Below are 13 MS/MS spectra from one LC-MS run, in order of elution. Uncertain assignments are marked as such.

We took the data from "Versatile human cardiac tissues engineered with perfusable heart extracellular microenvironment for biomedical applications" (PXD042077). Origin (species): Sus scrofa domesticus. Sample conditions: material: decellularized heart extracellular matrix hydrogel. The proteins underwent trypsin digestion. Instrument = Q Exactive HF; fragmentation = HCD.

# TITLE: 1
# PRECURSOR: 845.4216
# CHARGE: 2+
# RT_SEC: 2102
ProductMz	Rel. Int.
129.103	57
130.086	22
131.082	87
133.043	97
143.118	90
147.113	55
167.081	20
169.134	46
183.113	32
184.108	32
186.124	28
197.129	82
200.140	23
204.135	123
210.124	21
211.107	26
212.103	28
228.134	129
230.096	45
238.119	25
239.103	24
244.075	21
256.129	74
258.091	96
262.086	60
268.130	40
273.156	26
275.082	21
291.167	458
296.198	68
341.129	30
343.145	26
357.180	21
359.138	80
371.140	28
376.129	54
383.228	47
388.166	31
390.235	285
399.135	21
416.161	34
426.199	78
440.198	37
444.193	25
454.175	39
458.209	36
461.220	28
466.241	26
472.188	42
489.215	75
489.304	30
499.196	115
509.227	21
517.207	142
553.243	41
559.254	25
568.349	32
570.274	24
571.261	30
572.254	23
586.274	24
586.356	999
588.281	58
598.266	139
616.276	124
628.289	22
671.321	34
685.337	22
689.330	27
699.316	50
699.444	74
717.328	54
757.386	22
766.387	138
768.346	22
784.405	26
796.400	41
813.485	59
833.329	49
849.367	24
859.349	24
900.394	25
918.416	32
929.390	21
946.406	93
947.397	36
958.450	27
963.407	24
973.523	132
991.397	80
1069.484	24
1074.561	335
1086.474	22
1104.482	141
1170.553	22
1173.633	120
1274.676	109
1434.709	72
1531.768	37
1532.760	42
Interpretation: [Carbamidomethyl]-TPC[Carbamidomethyl]TVTC[Carbamidomethyl]NIPVVSGK
Match confidence: 85%
Annotated peaks:
147.113 → y(1) +K
204.135 → y(2) +G
291.167 → y(3) +S
390.235 → y(4) +V
489.304 → y(5) +V
586.356 → y(6) +P
699.444 → y(7) +I
813.485 → y(8) +N
973.523 → y(9) +C[Carbamidomethyl]
1074.561 → y(10) +T
1173.633 → y(11) +V
1274.676 → y(12) +T
1434.709 → y(13) +C[Carbamidomethyl]
1531.768 → y(14) +P
766.387 → y(14)++
256.129 → b(2) +[Carbamidomethyl]-TP
416.161 → b(3) +C[Carbamidomethyl]
517.207 → b(4) +T
616.276 → b(5) +V
717.328 → b(6) +T
991.397 → b(8) +C[Carbamidomethyl]N
1104.482 → b(9) +I
129.103 → y(1)-H2O
130.086 → y(1)-NH3
186.124 → y(2)-H2O
273.156 → y(3)-H2O
568.349 → y(6)-H2O
757.386 → y(14)-H2O++
238.119 → b(2)-H2O
499.196 → b(4)-H2O
598.266 → b(5)-H2O
699.316 → b(6)-H2O
859.349 → b(7)-H2O
1086.474 → b(9)-H2O
131.082 → a(1)
228.134 → a(2)
388.166 → a(3)
489.215 → a(4)
588.281 → a(5)
689.330 → a(6)
963.407 → a(8)
169.134 → int PV-CO
197.129 → int PV
230.096 → int PC[Carbamidomethyl]-CO
244.075 → int C[Carbamidomethyl]T-H2O
258.091 → int PC[Carbamidomethyl]
262.086 → int C[Carbamidomethyl]T
275.082 → int C[Carbamidomethyl]N
296.198 → int PVV
341.129 → int PC[Carbamidomethyl]T-H2O
359.138 → int PC[Carbamidomethyl]T
376.129 → int TC[Carbamidomethyl]N
383.228 → int PVVS
458.209 → int PC[Carbamidomethyl]TV
559.254 → int PC[Carbamidomethyl]TVT
133.043 → Imm-C(cam)
1532.760 → y(14) isotope

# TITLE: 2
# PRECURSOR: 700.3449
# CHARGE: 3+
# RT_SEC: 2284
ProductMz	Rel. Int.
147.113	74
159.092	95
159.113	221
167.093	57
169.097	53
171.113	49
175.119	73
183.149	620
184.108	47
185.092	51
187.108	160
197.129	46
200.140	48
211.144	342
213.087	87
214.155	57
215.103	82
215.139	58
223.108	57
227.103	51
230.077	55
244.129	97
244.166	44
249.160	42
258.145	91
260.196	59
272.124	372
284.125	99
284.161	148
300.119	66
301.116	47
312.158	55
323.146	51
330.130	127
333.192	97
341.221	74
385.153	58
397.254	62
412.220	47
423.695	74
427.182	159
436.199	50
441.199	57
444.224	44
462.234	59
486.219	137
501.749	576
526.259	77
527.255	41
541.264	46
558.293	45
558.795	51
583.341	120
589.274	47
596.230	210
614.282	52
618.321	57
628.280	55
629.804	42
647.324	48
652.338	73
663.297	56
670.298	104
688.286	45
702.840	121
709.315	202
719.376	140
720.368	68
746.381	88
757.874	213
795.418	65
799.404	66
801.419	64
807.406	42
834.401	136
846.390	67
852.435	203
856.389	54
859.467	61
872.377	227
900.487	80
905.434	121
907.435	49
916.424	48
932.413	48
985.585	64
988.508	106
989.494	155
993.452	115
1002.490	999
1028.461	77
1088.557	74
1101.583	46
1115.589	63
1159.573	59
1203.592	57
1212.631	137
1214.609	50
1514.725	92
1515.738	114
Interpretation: [Carbamidomethyl]-VDVDVPDVDVHGPDWHLK
Match confidence: 70%
Annotated peaks:
147.113 → y(1) +K
260.196 → y(2) +L
397.254 → y(3) +H
583.341 → y(4) +W
795.418 → y(6) +PD
852.435 → y(7) +G
989.494 → y(8) +H
1088.557 → y(9) +V
1203.592 → y(10) +D
1514.725 → y(13) +PDV
757.874 → y(13)++
807.406 → y(14)++ +V
272.124 → b(2) +[Carbamidomethyl]-VD
486.219 → b(4) +VD
993.452 → b(9)-H2O
244.129 → a(2)
312.158 → int DVP
330.130 → int DVD
427.182 → int DVPD
159.092 → Imm-W
1515.738 → y(13) isotope

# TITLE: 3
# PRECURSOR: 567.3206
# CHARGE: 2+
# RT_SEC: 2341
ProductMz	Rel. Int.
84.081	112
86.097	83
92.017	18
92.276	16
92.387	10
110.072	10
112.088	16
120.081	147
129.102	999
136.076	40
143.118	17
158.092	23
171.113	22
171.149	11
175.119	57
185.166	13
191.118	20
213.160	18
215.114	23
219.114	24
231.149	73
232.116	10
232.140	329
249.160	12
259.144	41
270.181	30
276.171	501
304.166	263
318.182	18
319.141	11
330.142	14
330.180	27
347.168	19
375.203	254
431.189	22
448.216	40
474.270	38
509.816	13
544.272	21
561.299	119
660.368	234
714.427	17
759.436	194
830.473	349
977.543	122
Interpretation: [Carbamidomethyl]-VFAVVITDGR
Match confidence: 90%
Annotated peaks:
175.119 → y(1) +R
232.140 → y(2) +G
347.168 → y(3) +D
448.216 → y(4) +T
561.299 → y(5) +I
660.368 → y(6) +V
759.436 → y(7) +V
830.473 → y(8) +A
977.543 → y(9) +F
304.166 → b(2) +[Carbamidomethyl]-VF
375.203 → b(3) +A
474.270 → b(4) +V
158.092 → y(1)-NH3
215.114 → y(2)-NH3
330.142 → y(3)-NH3
431.189 → y(4)-NH3
544.272 → y(5)-NH3
129.102 → a(1)
276.171 → a(2)
143.118 → int AV-CO
171.113 → int AV
185.166 → int VI-CO
191.118 → int FA-CO
213.160 → int VI
219.114 → int FA
270.181 → int AVV
318.182 → int FAV
86.097 → Imm-L/I
112.088 → Imm-R-NH3
120.081 → Imm-F

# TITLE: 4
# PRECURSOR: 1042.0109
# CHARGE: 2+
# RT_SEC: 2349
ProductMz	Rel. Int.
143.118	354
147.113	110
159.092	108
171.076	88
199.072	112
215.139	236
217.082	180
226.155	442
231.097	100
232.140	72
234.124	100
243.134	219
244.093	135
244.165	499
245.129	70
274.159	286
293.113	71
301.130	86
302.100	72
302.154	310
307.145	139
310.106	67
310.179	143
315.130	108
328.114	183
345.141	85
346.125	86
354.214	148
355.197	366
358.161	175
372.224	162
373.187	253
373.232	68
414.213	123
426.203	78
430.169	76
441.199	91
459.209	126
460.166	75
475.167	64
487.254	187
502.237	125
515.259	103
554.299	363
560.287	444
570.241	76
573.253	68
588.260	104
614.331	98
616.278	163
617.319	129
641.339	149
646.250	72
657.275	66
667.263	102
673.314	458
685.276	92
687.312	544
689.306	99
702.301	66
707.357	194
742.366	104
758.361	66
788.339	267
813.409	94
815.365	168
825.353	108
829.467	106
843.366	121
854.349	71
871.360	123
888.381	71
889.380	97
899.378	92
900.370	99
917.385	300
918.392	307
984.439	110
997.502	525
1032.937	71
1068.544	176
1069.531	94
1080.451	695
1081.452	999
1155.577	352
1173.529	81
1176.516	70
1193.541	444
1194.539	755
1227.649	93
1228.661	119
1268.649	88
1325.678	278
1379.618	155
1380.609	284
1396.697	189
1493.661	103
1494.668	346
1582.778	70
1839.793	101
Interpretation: [Carbamidomethyl]-IMAENAAGISAPSATSPFYK
Match confidence: 75%
Annotated peaks:
147.113 → y(1) +K
310.179 → y(2) +Y
554.299 → y(4) +PF
641.339 → y(5) +S
742.366 → y(6) +T
813.409 → y(7) +A
997.502 → y(9) +PS
1068.544 → y(10) +A
1155.577 → y(11) +S
1268.649 → y(12) +I
1325.678 → y(13) +G
1396.697 → y(14) +A
302.154 → b(2) +[Carbamidomethyl]-IM
373.187 → b(3) +A
502.237 → b(4) +E
616.278 → b(5) +N
687.312 → b(6) +A
758.361 → b(7) +A
815.365 → b(8) +G
143.118 → a(1)
274.159 → a(2)
315.130 → int AEN

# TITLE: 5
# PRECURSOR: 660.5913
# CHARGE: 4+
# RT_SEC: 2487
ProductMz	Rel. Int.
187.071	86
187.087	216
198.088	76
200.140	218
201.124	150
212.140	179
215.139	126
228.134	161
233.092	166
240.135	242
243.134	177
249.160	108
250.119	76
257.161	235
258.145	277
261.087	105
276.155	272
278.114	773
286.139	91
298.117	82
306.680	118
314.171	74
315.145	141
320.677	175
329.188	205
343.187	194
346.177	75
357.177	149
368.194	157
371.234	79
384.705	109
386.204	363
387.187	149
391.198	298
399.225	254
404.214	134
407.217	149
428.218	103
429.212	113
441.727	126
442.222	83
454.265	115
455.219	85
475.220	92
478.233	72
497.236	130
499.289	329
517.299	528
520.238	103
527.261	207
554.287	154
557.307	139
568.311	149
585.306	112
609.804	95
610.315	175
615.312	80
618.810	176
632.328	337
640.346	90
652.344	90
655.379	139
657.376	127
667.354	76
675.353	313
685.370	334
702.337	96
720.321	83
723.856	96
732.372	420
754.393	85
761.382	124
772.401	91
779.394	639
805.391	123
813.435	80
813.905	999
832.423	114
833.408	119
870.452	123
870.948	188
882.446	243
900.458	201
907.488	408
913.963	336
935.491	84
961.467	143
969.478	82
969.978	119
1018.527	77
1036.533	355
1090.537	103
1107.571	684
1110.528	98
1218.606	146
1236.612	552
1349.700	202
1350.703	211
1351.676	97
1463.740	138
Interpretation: [Carbamidomethyl]-AKELWQSIYNLEAEKFDLQEK
Match confidence: 45%
Alternative assignments: AK[Carbamidomethyl]ELWQSIYNLEAEKFDLQEK (20%)
Too few site-determining ions to place the modification firmly.
Annotated peaks for the leading candidate:
276.155 → y(2) +EK
404.214 → y(3) +Q
517.299 → y(4) +L
632.328 → y(5) +D
779.394 → y(6) +F
907.488 → y(7) +K
1036.533 → y(8) +E
1107.571 → y(9) +A
554.287 → y(9)++
1236.612 → y(10) +E
618.810 → y(10)++
1349.700 → y(11) +L
675.353 → y(11)++
1463.740 → y(12) +N
732.372 → y(12)++
813.905 → y(13)++ +Y
870.452 → y(14)++ +I
913.963 → y(15)++ +S
257.161 → b(2) +[Carbamidomethyl]-AK
386.204 → b(3) +E
499.289 → b(4) +L
685.370 → b(5) +W
343.187 → b(5)++
407.217 → b(6)++ +Q
900.458 → b(7) +S
258.145 → y(2)-H2O
387.187 → y(3)-NH3
761.382 → y(6)-H2O
1018.527 → y(8)-H2O
1090.537 → y(9)-NH3
1218.606 → y(10)-H2O
609.804 → y(10)-H2O++
723.856 → y(12)-NH3++
805.391 → y(13)-NH3++
969.478 → y(16)-NH3++
240.135 → b(2)-NH3
368.194 → b(3)-H2O
667.354 → b(5)-H2O
882.446 → b(7)-H2O
441.727 → b(7)-H2O++
442.222 → b(7)-NH3++
657.376 → a(5)
200.140 → int NL-CO
201.124 → int SI
215.139 → int EL-CO
228.134 → int NL
243.134 → int EL
250.119 → int YN-CO
278.114 → int YN
314.171 → int LEA
315.145 → int WQ
357.177 → int NLE
391.198 → int IYN
428.218 → int NLEA
429.212 → int ELW
478.233 → int SIYN
520.238 → int YNLE
557.307 → int KELW
870.948 → y(14)++ isotope
969.978 → y(16)-NH3++ isotope
1350.703 → y(11) isotope

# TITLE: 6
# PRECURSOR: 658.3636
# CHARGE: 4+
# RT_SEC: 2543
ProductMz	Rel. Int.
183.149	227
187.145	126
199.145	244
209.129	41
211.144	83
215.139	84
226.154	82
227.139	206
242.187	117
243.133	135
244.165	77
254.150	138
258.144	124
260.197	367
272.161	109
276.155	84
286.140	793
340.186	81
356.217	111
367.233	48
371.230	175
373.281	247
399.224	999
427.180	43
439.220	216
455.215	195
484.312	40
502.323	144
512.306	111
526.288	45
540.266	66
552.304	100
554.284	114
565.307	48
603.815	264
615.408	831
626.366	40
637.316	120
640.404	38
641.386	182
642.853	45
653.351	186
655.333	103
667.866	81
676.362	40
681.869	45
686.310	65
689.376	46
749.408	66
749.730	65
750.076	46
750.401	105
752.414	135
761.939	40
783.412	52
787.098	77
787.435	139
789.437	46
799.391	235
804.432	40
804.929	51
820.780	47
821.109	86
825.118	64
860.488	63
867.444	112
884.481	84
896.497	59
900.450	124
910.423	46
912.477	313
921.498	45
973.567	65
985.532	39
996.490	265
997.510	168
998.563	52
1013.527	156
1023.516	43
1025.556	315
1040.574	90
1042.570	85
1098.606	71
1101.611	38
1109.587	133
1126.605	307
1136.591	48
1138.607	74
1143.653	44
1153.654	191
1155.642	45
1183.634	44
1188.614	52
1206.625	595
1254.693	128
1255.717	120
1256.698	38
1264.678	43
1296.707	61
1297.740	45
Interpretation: [Carbamidomethyl]-LTLGDREVELLKPIEDVTIYEK
Match confidence: 70%
Annotated peaks:
276.155 → y(2) +EK
439.220 → y(3) +Y
552.304 → y(4) +I
653.351 → y(5) +T
752.414 → y(6) +V
867.444 → y(7) +D
996.490 → y(8) +E
1109.587 → y(9) +I
1206.625 → y(10) +P
603.815 → y(10)++
667.866 → y(11)++ +K
749.408 → y(19)+++
787.098 → y(20)+++ +L
820.780 → y(21)+++ +T
272.161 → b(2) +[Carbamidomethyl]-LT
1183.634 → b(10)
1296.707 → b(11) +L
258.144 → y(2)-H2O
1188.614 → y(10)-H2O
254.150 → b(2)-H2O
367.233 → b(3)-H2O
244.165 → a(2)
1155.642 → a(10)
286.140 → int LGD
340.186 → int PIE
356.217 → int ELL
455.215 → int PIED
484.312 → int ELLK
554.284 → int PIEDV
655.333 → int PIEDVT
787.435 → y(20)+++ isotope
821.109 → y(21)+++ isotope

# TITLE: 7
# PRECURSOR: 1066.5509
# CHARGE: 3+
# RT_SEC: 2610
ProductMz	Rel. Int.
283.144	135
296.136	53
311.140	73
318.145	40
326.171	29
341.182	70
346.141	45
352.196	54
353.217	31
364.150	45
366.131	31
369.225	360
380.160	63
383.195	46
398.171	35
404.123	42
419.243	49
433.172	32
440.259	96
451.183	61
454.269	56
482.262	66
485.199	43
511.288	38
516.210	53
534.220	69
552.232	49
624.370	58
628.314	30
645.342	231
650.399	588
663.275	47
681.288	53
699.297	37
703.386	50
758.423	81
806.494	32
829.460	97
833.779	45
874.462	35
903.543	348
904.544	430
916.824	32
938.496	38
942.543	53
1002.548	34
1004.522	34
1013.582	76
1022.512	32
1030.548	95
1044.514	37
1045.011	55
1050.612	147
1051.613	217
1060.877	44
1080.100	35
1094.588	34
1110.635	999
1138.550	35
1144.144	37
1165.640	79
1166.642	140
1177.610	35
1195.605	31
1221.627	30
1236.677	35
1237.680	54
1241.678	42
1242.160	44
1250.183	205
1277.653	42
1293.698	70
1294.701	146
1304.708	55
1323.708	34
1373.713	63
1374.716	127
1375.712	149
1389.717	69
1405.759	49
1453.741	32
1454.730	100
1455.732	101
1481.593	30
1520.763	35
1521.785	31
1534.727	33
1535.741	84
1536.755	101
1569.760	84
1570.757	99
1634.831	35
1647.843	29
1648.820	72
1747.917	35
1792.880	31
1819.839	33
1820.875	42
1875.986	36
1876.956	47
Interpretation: TSFDTFPDKVAIQLNDTH[Carbamidomethyl]PALAIPELMR
Match confidence: 90%
Annotated peaks:
419.243 → y(3) +LMR
645.342 → y(5) +PE
758.423 → y(6) +I
829.460 → y(7) +A
942.543 → y(8) +L
1013.582 → y(9) +A
1110.635 → y(10) +P
1304.708 → y(11) +H[Carbamidomethyl]
1405.759 → y(12) +T
703.386 → y(12)++
1634.831 → y(14) +ND
1747.917 → y(15) +L
874.462 → y(15)++
1875.986 → y(16) +Q
938.496 → y(16)++
1030.548 → y(18)++ +AI
1080.100 → y(19)++ +V
1144.144 → y(20)++ +K
1250.183 → y(22)++ +PD
1323.708 → y(23)++ +F
451.183 → b(4)
552.232 → b(5) +T
699.297 → b(6) +F
1138.550 → b(10)
1792.880 → b(16)
1044.514 → b(18)++ +TH[Carbamidomethyl]
628.314 → y(5)-NH3
1241.678 → y(22)-NH3++
318.145 → b(3)-H2O
433.172 → b(4)-H2O
534.220 → b(5)-H2O
681.288 → b(6)-H2O
1060.877 → p-NH3+++
341.182 → int PDK
346.141 → int FDT-H2O
353.217 → int PALA
364.150 → int FDT
511.288 → int PDKVA
624.370 → int PDKVAI
1045.011 → b(18)++ isotope

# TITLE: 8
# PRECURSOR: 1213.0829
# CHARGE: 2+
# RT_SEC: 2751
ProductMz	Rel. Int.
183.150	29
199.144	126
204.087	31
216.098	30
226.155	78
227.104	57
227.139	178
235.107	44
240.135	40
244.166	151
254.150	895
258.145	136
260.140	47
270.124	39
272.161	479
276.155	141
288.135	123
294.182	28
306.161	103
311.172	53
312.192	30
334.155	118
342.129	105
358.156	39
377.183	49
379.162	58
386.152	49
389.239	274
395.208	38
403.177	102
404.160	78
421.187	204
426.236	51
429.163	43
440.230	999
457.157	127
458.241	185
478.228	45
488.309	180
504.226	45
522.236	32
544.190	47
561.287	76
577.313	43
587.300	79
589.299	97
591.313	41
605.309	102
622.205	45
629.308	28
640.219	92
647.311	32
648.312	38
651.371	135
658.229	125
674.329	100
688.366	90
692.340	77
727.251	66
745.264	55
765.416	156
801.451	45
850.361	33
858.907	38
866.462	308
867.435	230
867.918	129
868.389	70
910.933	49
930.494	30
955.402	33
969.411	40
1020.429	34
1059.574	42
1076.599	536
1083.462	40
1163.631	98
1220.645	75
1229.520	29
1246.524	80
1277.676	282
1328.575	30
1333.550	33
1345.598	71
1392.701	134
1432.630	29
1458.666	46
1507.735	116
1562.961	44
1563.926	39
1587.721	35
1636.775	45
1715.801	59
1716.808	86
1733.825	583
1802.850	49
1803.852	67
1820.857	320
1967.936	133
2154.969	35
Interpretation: [Carbamidomethyl]-LTWFSPEDDGGSPITNYVIEK
Match confidence: 70%
Annotated peaks:
276.155 → y(2) +EK
389.239 → y(3) +I
488.309 → y(4) +V
651.371 → y(5) +Y
765.416 → y(6) +N
866.462 → y(7) +T
1076.599 → y(9) +PI
1163.631 → y(10) +S
1220.645 → y(11) +G
1277.676 → y(12) +G
1392.701 → y(13) +D
1507.735 → y(14) +D
1636.775 → y(15) +E
1733.825 → y(16) +P
1820.857 → y(17) +S
910.933 → y(17)++
1967.936 → y(18) +F
272.161 → b(2) +[Carbamidomethyl]-LT
458.241 → b(3) +W
605.309 → b(4) +F
692.340 → b(5) +S
258.145 → y(2)-H2O
1059.574 → y(9)-NH3
1715.801 → y(16)-H2O
1716.808 → y(16)-NH3
858.907 → y(16)-NH3++
1802.850 → y(17)-H2O
254.150 → b(2)-H2O
440.230 → b(3)-H2O
587.300 → b(4)-H2O
674.329 → b(5)-H2O
244.166 → a(2)
577.313 → a(4)
216.098 → int TN
227.104 → int PE
235.107 → int FS
260.140 → int TW-CO
270.124 → int TW-H2O
288.135 → int TW
294.182 → int PIT-H2O
306.161 → int WF-CO
312.192 → int PIT
334.155 → int WF
342.129 → int PED
377.183 → int NYV
379.162 → int TNY
403.177 → int WFS-H2O
421.187 → int WFS
426.236 → int PITN
429.163 → int SPED
457.157 → int PEDD
478.228 → int TNYV
522.236 → int TWFS
589.299 → int PITNY
688.366 → int PITNYV
1803.852 → y(17)-H2O isotope

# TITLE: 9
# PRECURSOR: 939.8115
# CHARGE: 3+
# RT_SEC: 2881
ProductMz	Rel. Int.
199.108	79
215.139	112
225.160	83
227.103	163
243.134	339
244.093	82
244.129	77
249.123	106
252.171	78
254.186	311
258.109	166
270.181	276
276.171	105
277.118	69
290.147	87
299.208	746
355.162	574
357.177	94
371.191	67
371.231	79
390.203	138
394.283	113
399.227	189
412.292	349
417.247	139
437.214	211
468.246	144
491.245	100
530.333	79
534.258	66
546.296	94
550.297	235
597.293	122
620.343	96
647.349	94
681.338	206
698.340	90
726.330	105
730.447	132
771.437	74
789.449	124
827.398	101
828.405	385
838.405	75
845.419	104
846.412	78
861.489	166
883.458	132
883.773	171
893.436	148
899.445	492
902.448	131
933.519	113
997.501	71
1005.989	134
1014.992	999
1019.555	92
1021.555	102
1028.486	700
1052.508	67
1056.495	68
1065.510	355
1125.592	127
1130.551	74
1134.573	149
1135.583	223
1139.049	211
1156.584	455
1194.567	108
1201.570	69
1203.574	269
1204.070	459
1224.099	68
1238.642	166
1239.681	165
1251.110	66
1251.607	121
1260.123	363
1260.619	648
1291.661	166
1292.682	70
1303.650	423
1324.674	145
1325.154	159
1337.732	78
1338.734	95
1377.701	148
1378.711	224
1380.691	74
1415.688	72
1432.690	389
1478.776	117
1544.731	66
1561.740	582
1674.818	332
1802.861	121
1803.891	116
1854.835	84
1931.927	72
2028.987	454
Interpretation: [Carbamidomethyl]-IKIEFTPEQIEEFKEAFMLFDR
Match confidence: 65%
Alternative assignments: IK[Carbamidomethyl]IEFTPEQIEEFKEAFMLFDR (5%)
Too few site-determining ions to place the modification firmly.
Annotated peaks for the leading candidate:
290.147 → y(2) +DR
437.214 → y(3) +F
550.297 → y(4) +L
681.338 → y(5) +M
828.405 → y(6) +F
899.445 → y(7) +A
1028.486 → y(8) +E
1156.584 → y(9) +K
1303.650 → y(10) +F
1432.690 → y(11) +E
1561.740 → y(12) +E
1674.818 → y(13) +I
1802.861 → y(14) +Q
1931.927 → y(15) +E
2028.987 → y(16) +P
1014.992 → y(16)++
1065.510 → y(17)++ +T
1139.049 → y(18)++ +F
1203.574 → y(19)++ +E
1260.123 → y(20)++ +I
299.208 → b(2) +[Carbamidomethyl]-IK
412.292 → b(3) +I
789.449 → b(6) +EFT
1134.573 → b(18)++
1544.731 → y(12)-NH3
893.436 → y(14)-NH3++
1005.989 → y(16)-H2O++
1056.495 → y(17)-H2O++
1130.551 → y(18)-NH3++
1194.567 → y(19)-H2O++
1251.110 → y(20)-H2O++
1251.607 → y(20)-NH3++
394.283 → b(3)-H2O
771.437 → b(6)-H2O
1125.592 → b(9)-H2O
620.343 → b(10)-NH3++
199.108 → int TP
215.139 → int IE-CO
227.103 → int PE
243.134 → int IE
249.123 → int FT
258.109 → int EQ
276.171 → int FK
277.118 → int EF
355.162 → int PEQ
371.191 → int EQI
371.231 → int KIE
390.203 → int IEF
468.246 → int PEQI
534.258 → int EEFK
726.330 → int PEQIEE
1204.070 → y(19)++ isotope
1260.619 → y(20)++ isotope

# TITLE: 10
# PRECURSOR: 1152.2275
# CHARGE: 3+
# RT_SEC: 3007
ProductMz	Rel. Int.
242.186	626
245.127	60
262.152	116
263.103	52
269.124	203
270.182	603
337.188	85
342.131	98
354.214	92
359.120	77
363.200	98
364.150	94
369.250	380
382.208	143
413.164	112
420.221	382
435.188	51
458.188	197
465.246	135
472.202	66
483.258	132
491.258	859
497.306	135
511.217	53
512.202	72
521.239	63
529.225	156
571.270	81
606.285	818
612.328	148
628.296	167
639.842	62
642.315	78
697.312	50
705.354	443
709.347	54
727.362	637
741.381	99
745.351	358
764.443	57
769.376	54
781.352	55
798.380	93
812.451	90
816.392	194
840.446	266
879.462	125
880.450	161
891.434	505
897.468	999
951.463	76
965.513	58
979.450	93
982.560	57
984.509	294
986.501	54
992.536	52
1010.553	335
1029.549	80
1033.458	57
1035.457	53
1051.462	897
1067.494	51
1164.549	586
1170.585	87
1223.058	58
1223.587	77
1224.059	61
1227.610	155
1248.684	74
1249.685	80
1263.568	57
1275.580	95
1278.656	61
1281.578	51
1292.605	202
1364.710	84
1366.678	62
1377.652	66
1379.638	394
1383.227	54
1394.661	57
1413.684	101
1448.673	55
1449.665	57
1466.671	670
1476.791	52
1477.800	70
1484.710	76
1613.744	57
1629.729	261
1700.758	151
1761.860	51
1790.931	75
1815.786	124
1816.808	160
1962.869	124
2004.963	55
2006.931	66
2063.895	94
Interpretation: [Carbamidomethyl]-VLVQDDLGLPNGLTFDAYSSQLC[Carbamidomethyl]WVDAGTSR
Match confidence: 70%
Annotated peaks:
262.152 → y(2) +SR
363.200 → y(3) +T
420.221 → y(4) +G
491.258 → y(5) +A
606.285 → y(6) +D
705.354 → y(7) +V
891.434 → y(8) +W
1051.462 → y(9) +C[Carbamidomethyl]
1164.549 → y(10) +L
1292.605 → y(11) +Q
1379.638 → y(12) +S
1466.671 → y(13) +S
1629.729 → y(14) +Y
1700.758 → y(15) +A
1815.786 → y(16) +D
1962.869 → y(17) +F
2063.895 → y(18) +T
1223.058 → y(22)++
270.182 → b(2) +[Carbamidomethyl]-VL
369.250 → b(3) +V
497.306 → b(4) +Q
727.362 → b(6) +DD
840.446 → b(7) +L
897.468 → b(8) +G
1010.553 → b(9) +L
245.127 → y(2)-NH3
1033.458 → y(9)-H2O
1275.580 → y(11)-NH3
1448.673 → y(13)-H2O
709.347 → b(6)-H2O
879.462 → b(8)-H2O
880.450 → b(8)-NH3
992.536 → b(9)-H2O
242.186 → a(2)
812.451 → a(7)
982.560 → a(9)
263.103 → int FD
269.124 → int PNG
359.120 → int QDD
364.150 → int TFD
382.208 → int GLPN
435.188 → int TFDA
458.188 → int VQDD
472.202 → int QDDL
483.258 → int PNGLT
1449.665 → y(13)-H2O isotope

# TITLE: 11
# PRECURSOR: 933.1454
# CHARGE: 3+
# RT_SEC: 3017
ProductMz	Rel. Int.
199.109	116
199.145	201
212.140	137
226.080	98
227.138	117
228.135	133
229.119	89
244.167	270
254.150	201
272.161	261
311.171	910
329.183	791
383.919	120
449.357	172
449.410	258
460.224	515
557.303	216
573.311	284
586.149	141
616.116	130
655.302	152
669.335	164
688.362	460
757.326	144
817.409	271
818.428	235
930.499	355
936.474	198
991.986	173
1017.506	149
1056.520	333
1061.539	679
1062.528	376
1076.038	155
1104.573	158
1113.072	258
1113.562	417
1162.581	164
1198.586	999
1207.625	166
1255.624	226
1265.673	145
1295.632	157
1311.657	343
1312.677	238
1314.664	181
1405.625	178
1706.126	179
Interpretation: [Carbamidomethyl]-ITGMLLEIDNSELLHMLESPESLR
Match confidence: 75%
Annotated peaks:
688.362 → y(6)
817.409 → y(7) +E
930.499 → y(8) +L
1061.539 → y(9) +M
1198.586 → y(10) +H
1311.657 → y(11) +L
991.986 → y(17)++
1056.520 → y(18)++ +E
1113.072 → y(19)++ +L
272.161 → b(2) +[Carbamidomethyl]-IT
329.183 → b(3) +G
460.224 → b(4) +M
573.311 → b(5) +L
1255.624 → b(22)++
254.150 → b(2)-H2O
311.171 → b(3)-H2O
244.167 → a(2)
229.119 → int ID

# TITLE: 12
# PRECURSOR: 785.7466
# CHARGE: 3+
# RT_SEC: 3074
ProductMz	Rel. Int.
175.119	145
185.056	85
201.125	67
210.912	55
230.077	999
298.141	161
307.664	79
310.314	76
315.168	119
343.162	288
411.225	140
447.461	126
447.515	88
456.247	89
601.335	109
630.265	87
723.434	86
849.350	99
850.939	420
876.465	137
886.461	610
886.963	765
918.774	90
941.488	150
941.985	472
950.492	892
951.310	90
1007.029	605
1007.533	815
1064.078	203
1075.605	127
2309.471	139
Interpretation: NN[Deamidated]LLQAELEELRAVVEQTER
Match confidence: 55%
Alternative assignments: N[Deamidated]NLLQAELEELRAVVEQTER (35%)
Too few site-determining ions to place the modification firmly.
Annotated peaks for the leading candidate:
175.119 → y(1) +R
850.939 → y(14)++
886.461 → y(15)++ +A
950.492 → y(16)++ +Q
1007.029 → y(17)++ +L
230.077 → b(2) +NN[Deamidated]
343.162 → b(3) +L
456.247 → b(4) +L
941.488 → y(16)-H2O++
941.985 → y(16)-NH3++
315.168 → a(3)
886.963 → y(15)++ isotope
1007.533 → y(17)++ isotope

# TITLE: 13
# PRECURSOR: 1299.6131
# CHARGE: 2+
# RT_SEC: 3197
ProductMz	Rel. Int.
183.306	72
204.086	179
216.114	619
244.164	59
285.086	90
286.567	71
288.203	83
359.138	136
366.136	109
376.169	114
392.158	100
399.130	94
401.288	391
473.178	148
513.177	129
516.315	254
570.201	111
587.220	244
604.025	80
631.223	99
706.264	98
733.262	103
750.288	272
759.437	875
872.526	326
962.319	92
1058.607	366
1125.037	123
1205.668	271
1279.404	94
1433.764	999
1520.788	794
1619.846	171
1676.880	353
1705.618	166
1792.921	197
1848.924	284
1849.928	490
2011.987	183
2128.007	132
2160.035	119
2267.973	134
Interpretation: [Carbamidomethyl]-WDNNYGDGVSPMFWIGSVDILR
Match confidence: 70%
Annotated peaks:
288.203 → y(2) +LR
401.288 → y(3) +I
516.315 → y(4) +D
759.437 → y(7) +GSV
872.526 → y(8) +I
1058.607 → y(9) +W
1205.668 → y(10) +F
1433.764 → y(12) +PM
1520.788 → y(13) +S
1619.846 → y(14) +V
1676.880 → y(15) +G
1848.924 → y(17) +GD
2011.987 → y(18) +Y
359.138 → b(2) +[Carbamidomethyl]-WD
473.178 → b(3) +N
587.220 → b(4) +N
750.288 → b(5) +Y
570.201 → b(4)-NH3
733.262 → b(5)-NH3
962.319 → b(8)-NH3
216.114 → a(1)
376.169 → int PMF
392.158 → int NNY
1849.928 → y(17) isotope